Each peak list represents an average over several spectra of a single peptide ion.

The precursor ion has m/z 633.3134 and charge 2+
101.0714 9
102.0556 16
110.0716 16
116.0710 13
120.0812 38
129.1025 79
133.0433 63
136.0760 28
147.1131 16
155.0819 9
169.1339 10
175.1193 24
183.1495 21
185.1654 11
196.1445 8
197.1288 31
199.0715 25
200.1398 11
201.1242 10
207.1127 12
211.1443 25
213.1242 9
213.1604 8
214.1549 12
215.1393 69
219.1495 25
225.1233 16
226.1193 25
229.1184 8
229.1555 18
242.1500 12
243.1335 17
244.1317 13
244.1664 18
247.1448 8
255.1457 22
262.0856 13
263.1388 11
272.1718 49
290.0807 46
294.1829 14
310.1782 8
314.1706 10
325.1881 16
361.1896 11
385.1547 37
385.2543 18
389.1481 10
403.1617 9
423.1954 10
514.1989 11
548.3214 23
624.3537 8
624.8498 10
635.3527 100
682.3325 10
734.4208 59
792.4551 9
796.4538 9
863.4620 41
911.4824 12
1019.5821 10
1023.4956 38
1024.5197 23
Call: ELC(cam)EVSYLPR (confident, 99%)
Modifications: carbamidomethylation on C3
Formula: C55H88N14O18S
Matched intensity: 56%
Cleavages seen: 8 of 9
Order taken from the database: E1-L2
Matched peaks:
| m/z | ion |
|---|---|
| 102.0556 | a(1) |
| 133.0433 | Imm-C(cam) |
| 136.0760 | Imm-Y |
| 175.1193 | y(1) |
| 183.1495 | int LP-CO |
| 201.1242 | int EV-CO |
| 211.1443 | int LP |
| 215.1393 | a(2) |
| 225.1233 | b(2)-H2O |
| 229.1184 | int EV |
| 243.1335 | b(2) |
| 255.1457 | y(2)-NH3 |
| 262.0856 | int C(cam)E-CO |
| 272.1718 | y(2) |
| 290.0807 | int C(cam)E |
| 385.1547 | b(3)-H2O |
| 385.2543 | y(3) |
| 389.1481 | int C(cam)EV |
| 403.1617 | b(3) |
| 514.1989 | b(4)-H2O |
| 548.3214 | y(4) |
| 635.3527 | y(5) |
| 734.4208 | y(6) |
| 863.4620 | y(7) |
| 1023.4956 | y(8) |

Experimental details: The sample was prepared from Escherichia coli. The spectra were recorded with HCD fragmentation.